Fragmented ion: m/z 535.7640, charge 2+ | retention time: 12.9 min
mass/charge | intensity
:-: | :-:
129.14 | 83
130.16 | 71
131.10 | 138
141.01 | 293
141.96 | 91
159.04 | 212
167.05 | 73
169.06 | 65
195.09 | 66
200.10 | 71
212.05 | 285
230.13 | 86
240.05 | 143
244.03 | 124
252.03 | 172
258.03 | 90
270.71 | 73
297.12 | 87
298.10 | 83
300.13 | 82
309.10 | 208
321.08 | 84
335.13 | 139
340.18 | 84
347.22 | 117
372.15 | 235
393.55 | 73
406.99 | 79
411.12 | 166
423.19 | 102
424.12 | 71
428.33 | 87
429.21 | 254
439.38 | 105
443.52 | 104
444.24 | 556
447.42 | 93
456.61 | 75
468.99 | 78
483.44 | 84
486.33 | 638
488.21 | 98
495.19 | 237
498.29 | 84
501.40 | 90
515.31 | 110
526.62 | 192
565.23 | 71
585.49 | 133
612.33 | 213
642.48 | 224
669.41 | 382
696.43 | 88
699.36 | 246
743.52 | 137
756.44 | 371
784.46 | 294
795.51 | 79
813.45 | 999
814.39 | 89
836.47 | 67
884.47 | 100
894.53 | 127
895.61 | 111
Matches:
  (+57.02)-EAGGGGVGGPGAK [toss-up]
  E(+57.02)AGGGGVGGPGAK [toss-up]
Protein match: SERPINE1 mRNA-binding protein 1 (SERBP1, Q8NC51)
Location: 40-52
Species: Homo sapiens
Ions assigned (top candidate): 486.33 (y6+), 642.48 (y8+), 756.44 (y10+), 813.45 (y11+), 884.47 (y12+), 258.03 (b2+), 129.14 (y1-H2O+), 200.10 (y2-H2O+), 795.51 (y11-H2O+), 240.05 (b2-H2O+), 297.12 (b3-H2O+), 411.12 (b5-H2O+), 836.47 (b11-NH3+), 159.04 (a1+), 230.13 (a2+), 372.15 (b4+ or y4+), 429.21 (b5+ or y5+), 585.49 (y7+ or b7+), 699.36 (b9+ or y9+), 814.39 (y11+ M+1)

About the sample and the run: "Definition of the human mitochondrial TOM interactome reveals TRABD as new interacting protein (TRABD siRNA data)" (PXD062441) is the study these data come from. Taxonomy: Homo sapiens. The sample: strain: HEK293 Flp-In T-REx; material: whole cell lysate; medium: SILAC DMEM high glucose with 10% dialyzed FBS; time: 72 h after siRNA transfection; silac mix: TRABD siRNA versus non-targeting siRNA. Protease for the digest: trypsin. The spectra come from Orbitrap Ascend, and fragmentation was by HCD. Fragments were measured at unit resolution, so match them within 0.5 m/z.